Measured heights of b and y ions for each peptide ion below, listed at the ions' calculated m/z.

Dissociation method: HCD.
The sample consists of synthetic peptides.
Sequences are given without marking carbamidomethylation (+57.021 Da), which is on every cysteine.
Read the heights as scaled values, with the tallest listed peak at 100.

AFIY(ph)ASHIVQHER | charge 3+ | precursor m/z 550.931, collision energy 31
<pre>
175.119 8.0 [y1]
219.113 25.0 [b2]
304.162 5.0 [y2]
332.197 2.0 [b3]
334.677 1.0 [y5^2+]
391.219 2.0 [y6^2+]
435.681 1.0 [b7^2+]
441.220 11.0 [y3]
459.749 11.0 [y7^2+]
503.265 9.0 [y8^2+]
538.783 15.0 [y9^2+]
569.279 18.0 [y4]
575.227 1.0 [b4]
660.298 87.0 [y10^2+]
668.347 35.0 [y5]
716.840 100.0 [y11^2+]
781.432 17.0 [y6]
790.375 10.0 [y12^2+]
870.355 2.0 [b7]
918.490 6.0 [y7]
1005.522 5.0 [y8]
1076.560 3.0 [y9]
</pre>

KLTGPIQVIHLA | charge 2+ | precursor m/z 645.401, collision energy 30
<pre>
203.139 11.0 [y2]
242.186 19.0 [b2]
340.198 45.0 [y3]
343.234 10.0 [b3]
369.729 4.0 [b7^2+]
400.255 5.0 [b4]
419.263 6.0 [b8^2+]
445.777 6.0 [y8^2+]
453.282 10.0 [y4]
474.287 2.0 [y9^2+]
475.805 1.0 [b9^2+]
524.811 4.0 [y10^2+]
544.335 100.0 [b10^2+]
552.350 7.0 [y5]
581.353 2.0 [y11^2+]
600.877 36.0 [b11^2+]
610.392 6.0 [b6]
680.409 5.0 [y6]
738.451 7.0 [b7]
793.493 1.0 [y7]
837.519 15.0 [b8]
890.546 8.0 [y8]
947.567 12.0 [y9]
950.603 43.0 [b9]
1048.615 26.0 [y10]
1087.662 6.0 [b10]
1161.699 8.0 [y11]
</pre>

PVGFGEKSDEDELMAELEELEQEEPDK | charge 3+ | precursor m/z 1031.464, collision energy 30
<pre>
147.113 12.0 [y1]
197.128 16.0 [b2]
254.150 10.0 [b3]
262.140 13.0 [y2]
359.193 100.0 [y3]
401.218 9.0 [b4]
488.235 22.0 [y4]
581.257 10.0 [b11^2+]
587.282 14.0 [b6]
617.278 20.0 [y5]
645.778 32.0 [b12^2+]
679.820 6.0 [y11^2+]
702.320 36.0 [b13^2+]
715.377 9.0 [b7]
745.336 26.0 [y6]
767.840 15.0 [b14^2+]
803.359 17.0 [b15^2+]
845.380 2.0 [y14^2+]
867.880 23.0 [b16^2+]
874.379 43.0 [y7]
917.436 9.0 [b9]
924.422 4.0 [b17^2+]
987.463 32.0 [y8]
988.943 4.0 [b18^2+]
1046.479 6.0 [b10]
1053.465 5.0 [b19^2+]
1116.505 38.0 [y9]
1161.506 9.0 [b11]
1245.548 46.0 [y10]
1290.548 19.0 [b12]
1358.632 25.0 [y11]
1403.633 19.0 [b13]
1487.675 10.0 [y12]
1534.673 6.0 [b14]
1558.712 9.0 [y13]
1605.710 2.0 [b15]
</pre>

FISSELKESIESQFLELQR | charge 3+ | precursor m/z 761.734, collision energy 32
<pre>
175.119 25.0 [y1]
261.160 51.0 [b2]
303.178 17.0 [y2]
348.192 10.0 [b3]
403.232 2.0 [y6^2+]
416.262 37.0 [y3]
545.304 75.0 [y4]
564.266 9.0 [b5]
658.388 84.0 [y5]
675.357 8.0 [y11^2+]
677.350 7.0 [b6]
739.872 3.0 [b13^2+]
803.925 10.0 [y13^2+]
805.445 100.0 [b7]
813.406 3.0 [b14^2+]
860.467 9.0 [y14^2+]
933.515 22.0 [y7]
968.505 8.0 [y16^2+]
1012.021 57.0 [y17^2+]
1020.547 43.0 [y8]
1021.520 39.0 [b9]
1134.604 8.0 [b10]
1149.590 32.0 [y9]
1262.674 3.0 [y10]
1263.647 11.0 [b11]
1349.706 18.0 [y11]
1350.679 13.0 [b12]
1478.737 12.0 [b13]
</pre>

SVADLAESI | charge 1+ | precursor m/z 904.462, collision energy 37
<pre>
132.102 9.0 [y1]
187.108 100.0 [b2]
219.134 16.0 [y2]
258.145 24.0 [b3]
348.177 1.0 [y3]
373.172 62.0 [b4]
486.256 8.0 [b5]
557.293 3.0 [b6]
</pre>

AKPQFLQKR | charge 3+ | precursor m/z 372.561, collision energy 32
<pre>
175.119 38.0 [y1]
200.139 9.0 [b2]
272.682 2.0 [y4^2+]
303.214 12.0 [y2]
343.205 1.0 [b6^2+]
346.216 3.0 [y5^2+]
410.245 4.0 [y6^2+]
431.272 24.0 [y3]
458.772 42.0 [y7^2+]
522.819 1.0 [y8^2+]
544.357 31.0 [y4]
691.425 100.0 [y5]
819.484 48.0 [y6]
916.536 2.0 [y7]
</pre>

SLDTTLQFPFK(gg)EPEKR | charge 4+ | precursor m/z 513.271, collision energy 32
<pre>
175.119 9.0 [y1]
201.123 13.0 [b2]
265.158 2.0 [y4^2+]
303.214 10.0 [y2]
316.150 3.0 [b3]
382.208 13.0 [y8^3+]
417.198 2.0 [b4]
450.749 5.0 [y6^2+]
518.246 4.0 [b5]
524.283 17.0 [y7^2+]
529.309 17.0 [y4]
572.809 100.0 [y8^2+]
617.320 2.0 [y14^3+]
631.330 3.0 [b6]
646.343 29.0 [y9^2+]
658.352 13.0 [y5]
710.373 7.0 [y10^2+]
759.388 4.0 [b7]
766.915 4.0 [y11^2+]
817.438 3.0 [y12^2+]
900.490 12.0 [y6]
1047.558 7.0 [y7]
1144.611 9.0 [y8]
</pre>

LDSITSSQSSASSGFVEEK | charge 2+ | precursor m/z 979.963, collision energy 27
<pre>
229.118 16.0 [b2]
276.155 12.0 [y2]
316.150 41.0 [b3]
405.198 20.0 [y3]
504.266 21.0 [y4]
530.282 15.0 [b5]
708.356 16.0 [y6]
795.388 22.0 [y7]
882.420 53.0 [y8]
953.457 38.0 [y9]
1040.490 59.0 [y10]
1127.521 90.0 [y11]
1255.580 39.0 [y12]
1342.612 75.0 [y13]
1429.644 70.0 [y14]
1530.692 100.0 [y15]
</pre>

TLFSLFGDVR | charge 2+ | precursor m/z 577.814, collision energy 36
<pre>
175.119 12.0 [y1]
215.139 44.0 [b2]
274.187 100.0 [y2]
362.207 4.0 [b3]
389.214 2.0 [y3]
446.236 14.0 [y4]
449.239 2.0 [b4]
593.304 40.0 [y5]
706.388 24.0 [y6]
793.420 58.0 [y7]
940.489 85.0 [y8]
1053.573 1.0 [y9]
</pre>

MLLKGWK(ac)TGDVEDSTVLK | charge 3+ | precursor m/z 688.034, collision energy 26
<pre>
147.113 11.0 [y1]
245.132 56.0 [b2]
260.197 14.0 [y2]
358.216 11.0 [b3]
359.265 4.0 [y3]
445.745 9.0 [y8^2+]
450.262 19.0 [b7^2+]
460.313 3.0 [y4]
500.786 16.0 [b8^2+]
529.297 8.0 [b9^2+]
543.332 6.0 [b5]
547.345 16.0 [y5]
582.293 9.0 [y11^2+]
586.810 32.0 [b10^2+]
636.344 5.0 [b11^2+]
662.372 44.0 [y6]
667.346 10.0 [y12^2+]
700.866 2.0 [b12^2+]
729.412 20.0 [b6]
791.415 100.0 [y7]
852.944 21.0 [y15^2+]
890.483 36.0 [y8]
899.517 29.0 [b7]
909.486 90.0 [y16^2+]
966.028 28.0 [y17^2+]
1000.565 10.0 [b8]
1005.510 30.0 [y9]
1057.586 4.0 [b9]
1062.531 56.0 [y10]
1163.579 50.0 [y11]
1172.613 25.0 [b10]
1271.682 2.0 [b11]
</pre>